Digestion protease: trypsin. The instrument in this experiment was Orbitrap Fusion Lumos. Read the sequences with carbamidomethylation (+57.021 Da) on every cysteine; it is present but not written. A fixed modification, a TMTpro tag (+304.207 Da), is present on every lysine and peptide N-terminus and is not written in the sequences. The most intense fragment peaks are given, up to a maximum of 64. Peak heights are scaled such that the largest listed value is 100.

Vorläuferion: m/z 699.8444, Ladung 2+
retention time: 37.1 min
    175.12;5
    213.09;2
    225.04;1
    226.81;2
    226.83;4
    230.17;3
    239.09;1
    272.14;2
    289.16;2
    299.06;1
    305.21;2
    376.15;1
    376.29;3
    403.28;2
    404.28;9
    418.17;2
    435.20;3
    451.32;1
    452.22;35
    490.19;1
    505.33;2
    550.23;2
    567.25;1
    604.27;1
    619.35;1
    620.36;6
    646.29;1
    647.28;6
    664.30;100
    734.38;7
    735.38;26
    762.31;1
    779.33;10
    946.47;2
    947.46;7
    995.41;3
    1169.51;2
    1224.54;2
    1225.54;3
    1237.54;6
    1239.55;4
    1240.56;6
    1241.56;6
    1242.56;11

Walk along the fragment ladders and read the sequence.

The precursor at m/z 699.8444, charge 2+, has a neutral mass of 1397.674 Da.

y ladder from the C-terminus, baseline water + proton = 19.018:
y1 175.12: +156.10 = R
y2 289.16: +114.04 = N
y3 452.22: +163.06 = Y
y4 567.25: +115.03 = D
y5 664.30: +97.05 = P
y6 779.33: +115.03 = D
y8 995.41: +216.08 = maybe D + T, or E + S; order not shown
Final y -> MH+: 403.27 = V with the terminal +304.21

b ladder, read from the N-terminal end, beginning with a proton (1.007):
b1 404.28: +403.27 = V with the terminal +304.21
b2 505.33: +101.05 = T
b3 620.36: +115.03 = D
b4 735.38: +115.02 = D
b6 947.46: +212.08 = maybe D + P; order not shown
Subtract the last b ion from the whole peptide (MH+, less water): 433.21 = a gap, left open

It matches VTDDPDYNR, which is 1397.675 Da by calculation.

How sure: 99%
Peak assignments: 664.30 = y5; 452.22 = y3; 735.38 = b4; 779.33 = y6; 404.28 = b1; 947.46 = b6; 620.36 = b3; 647.28 = y5-NH3; 175.12 = y1; 435.20 = y3-NH3; 995.41 = y8; 376.29 = a1; 305.21 = tag ion; 213.09 = internal DP; 272.14 = y2-NH3; 505.33 = b2; 289.16 = y2; 550.23 = y4-NH3; 646.29 = y5-H2O; 490.19 = internal PDYN; 762.31 = y6-NH3; 567.25 = y4; 376.15 = internal PDY